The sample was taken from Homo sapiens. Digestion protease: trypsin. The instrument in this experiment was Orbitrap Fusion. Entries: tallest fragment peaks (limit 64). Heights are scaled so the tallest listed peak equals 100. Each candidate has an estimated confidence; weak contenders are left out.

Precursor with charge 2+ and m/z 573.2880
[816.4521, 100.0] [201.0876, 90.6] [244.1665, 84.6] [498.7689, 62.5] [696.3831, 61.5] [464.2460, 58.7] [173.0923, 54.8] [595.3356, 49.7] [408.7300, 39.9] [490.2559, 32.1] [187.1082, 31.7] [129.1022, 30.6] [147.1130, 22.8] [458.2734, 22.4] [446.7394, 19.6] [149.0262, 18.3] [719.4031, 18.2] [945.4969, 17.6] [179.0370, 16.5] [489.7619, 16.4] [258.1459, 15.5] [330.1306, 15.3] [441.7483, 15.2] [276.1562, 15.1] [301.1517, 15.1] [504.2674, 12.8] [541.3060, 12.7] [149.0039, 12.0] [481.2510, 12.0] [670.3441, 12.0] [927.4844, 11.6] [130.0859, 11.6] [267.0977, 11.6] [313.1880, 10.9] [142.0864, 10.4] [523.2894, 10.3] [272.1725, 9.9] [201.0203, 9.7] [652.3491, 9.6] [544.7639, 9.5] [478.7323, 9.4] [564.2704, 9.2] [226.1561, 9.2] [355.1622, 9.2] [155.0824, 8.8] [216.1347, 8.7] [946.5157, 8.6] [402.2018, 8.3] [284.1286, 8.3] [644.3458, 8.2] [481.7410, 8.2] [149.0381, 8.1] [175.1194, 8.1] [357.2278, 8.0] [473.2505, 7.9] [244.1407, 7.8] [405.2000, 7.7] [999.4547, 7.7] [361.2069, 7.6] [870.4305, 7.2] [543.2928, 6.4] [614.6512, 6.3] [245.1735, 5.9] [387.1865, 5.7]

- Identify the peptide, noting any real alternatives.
  AEEPSKVEEK (confident)

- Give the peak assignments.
  y1-H2O at 129.1022 | y1-NH3 at 130.0859 | y1 at 147.1130 | a2 at 173.0923 | b2 at 201.0876 | int(SK) at 216.1347 | y2-H2O at 258.1459 | y2 at 276.1562 | int(PSK) at 313.1880 | b3 at 330.1306 | y3-H2O at 387.1865 | y3 at 405.2000 | y7++ at 408.7300 | y8-H2O++ at 464.2460 | y8++ at 473.2505 | y4 at 504.2674 | int(PSKVEE) at 670.3441 | y6 at 719.4031 | y7 at 816.4521 | b8 at 870.4305 | y8-H2O at 927.4844 | y8 at 945.4969 | b9 at 999.4547

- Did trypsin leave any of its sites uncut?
  Uncut after K6; total 1.

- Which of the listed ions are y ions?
  y1, y2, y3, y4, y6, y7 and y8.